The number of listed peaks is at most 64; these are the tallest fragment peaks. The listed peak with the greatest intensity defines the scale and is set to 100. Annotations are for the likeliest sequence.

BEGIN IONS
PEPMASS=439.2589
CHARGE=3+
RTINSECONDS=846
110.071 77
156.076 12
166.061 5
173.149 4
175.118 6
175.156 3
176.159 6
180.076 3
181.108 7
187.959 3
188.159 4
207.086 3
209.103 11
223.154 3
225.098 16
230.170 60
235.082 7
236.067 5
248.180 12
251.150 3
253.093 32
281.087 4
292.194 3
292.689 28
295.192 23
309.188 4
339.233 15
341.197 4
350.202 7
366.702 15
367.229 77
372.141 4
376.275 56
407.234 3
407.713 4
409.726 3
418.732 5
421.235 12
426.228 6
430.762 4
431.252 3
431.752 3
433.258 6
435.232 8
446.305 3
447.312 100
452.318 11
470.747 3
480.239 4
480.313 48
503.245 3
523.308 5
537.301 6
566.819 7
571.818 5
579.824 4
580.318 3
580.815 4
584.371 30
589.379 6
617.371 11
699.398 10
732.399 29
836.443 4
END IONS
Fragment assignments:
y1 +K(+229.16)	376.28
y2 +A	447.31
y3 +H	584.37
y3^2	292.69
y4 +D	699.40
y4^2	350.20
y5^2 +H	418.73
b1 +(+229.16)-H	367.23
b2 +I	480.31
b3 +H	617.37
b3^2	309.19
b4 +D	732.40
b4^2	366.70
b5^2 +H	435.23
b6^2 +A	470.75
y4-18^2	341.20
y5-18^2	409.73
b5-18^2	426.23
a1	339.23
a2	452.32
a3	589.38
parent-18^3	433.26
int HA-28	181.11
int HA	209.10
int IH-28	223.15
int HD-28	225.10
int IH	251.15
int HD	253.09
immonium H	110.07
tag ion	230.17
What it could be: {"(+229.16)-HIHDHAK(+229.16)": "99%"}
Calculated monoisotopic mass: 1314.7562 Da | Precursor error: -1.0 ppm | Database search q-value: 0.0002 | From protein: Ubiquitin carboxyl-terminal hydrolase 22 (Usp22, Q5DU02) | Stretches of unproven order: none

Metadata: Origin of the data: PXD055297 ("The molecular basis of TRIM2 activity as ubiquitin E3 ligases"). Species in the dataset: Homo sapiens and Mus musculus. Recorded for this sample: method: TMT isobaric labelling, high pH reversed-phase fractionation, nanoLC-MS/MS DDA; fraction: fraction 10. Proteins were cut into peptides with trypsin. The data were collected using HCD fragmentation.